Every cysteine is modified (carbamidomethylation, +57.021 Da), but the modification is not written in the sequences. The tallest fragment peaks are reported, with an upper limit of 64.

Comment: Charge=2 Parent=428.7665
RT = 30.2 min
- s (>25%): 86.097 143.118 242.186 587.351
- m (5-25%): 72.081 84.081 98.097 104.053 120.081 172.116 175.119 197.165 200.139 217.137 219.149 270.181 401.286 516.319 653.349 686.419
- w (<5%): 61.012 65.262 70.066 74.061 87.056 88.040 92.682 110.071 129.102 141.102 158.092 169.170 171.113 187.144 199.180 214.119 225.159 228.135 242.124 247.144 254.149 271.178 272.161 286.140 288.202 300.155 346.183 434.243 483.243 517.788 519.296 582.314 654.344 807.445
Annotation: none
Suggested sequence: none found
Precursor neutral mass: 855.518 Da

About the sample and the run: Conditions of this sample: method: data-dependent acquisition. The protein sample was treated with trypsin for digestion. The technique used to fragment the peptides was HCD.